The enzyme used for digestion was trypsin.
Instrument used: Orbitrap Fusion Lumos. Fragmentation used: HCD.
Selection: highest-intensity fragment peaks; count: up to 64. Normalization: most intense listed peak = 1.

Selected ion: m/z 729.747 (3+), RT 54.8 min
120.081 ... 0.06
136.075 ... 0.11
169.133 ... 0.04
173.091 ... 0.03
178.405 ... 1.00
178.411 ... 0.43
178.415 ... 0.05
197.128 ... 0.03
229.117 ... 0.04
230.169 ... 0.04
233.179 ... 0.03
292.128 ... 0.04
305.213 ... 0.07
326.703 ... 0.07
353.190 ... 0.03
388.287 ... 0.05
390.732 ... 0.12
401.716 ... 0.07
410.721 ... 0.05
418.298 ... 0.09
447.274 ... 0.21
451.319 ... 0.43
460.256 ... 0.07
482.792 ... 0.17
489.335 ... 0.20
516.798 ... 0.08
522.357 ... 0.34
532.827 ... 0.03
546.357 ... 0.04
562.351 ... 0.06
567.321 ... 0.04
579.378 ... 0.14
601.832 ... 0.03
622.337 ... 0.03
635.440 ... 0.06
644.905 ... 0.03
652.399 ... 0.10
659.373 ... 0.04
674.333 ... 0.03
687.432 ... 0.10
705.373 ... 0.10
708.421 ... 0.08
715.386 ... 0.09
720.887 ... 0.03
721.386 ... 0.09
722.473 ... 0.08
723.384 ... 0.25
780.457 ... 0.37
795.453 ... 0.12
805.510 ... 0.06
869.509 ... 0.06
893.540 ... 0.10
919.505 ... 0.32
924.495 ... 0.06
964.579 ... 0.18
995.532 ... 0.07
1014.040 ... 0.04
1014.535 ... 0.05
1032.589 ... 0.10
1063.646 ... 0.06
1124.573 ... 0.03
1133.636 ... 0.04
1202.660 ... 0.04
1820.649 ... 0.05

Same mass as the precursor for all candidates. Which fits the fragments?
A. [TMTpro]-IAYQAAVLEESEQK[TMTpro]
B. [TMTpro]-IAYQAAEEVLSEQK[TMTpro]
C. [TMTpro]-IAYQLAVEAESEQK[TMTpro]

Which one? C, [TMTpro]-IAYQLAVEAESEQK[TMTpro].

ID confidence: 0.99
Peak identities:
* 451.32 = y1 +K[TMTpro]
* 579.38 = y2 +Q
* 708.42 = y3 +E
* 795.45 = y4 +S
* 924.50 = y5 +E
* 995.53 = y6 +A
* 1124.57 = y7 +E
* 418.30 = b1 +[TMTpro]-I
* 489.34 = b2 +A
* 652.40 = b3 +Y
* 780.46 = b4 +Q
* 893.54 = b5 +L
* 964.58 = b6 +A
* 1063.65 = b7 +V
* 562.35 = y2-NH3
* 136.08 = imm. Y
* 305.21 = cleaved tag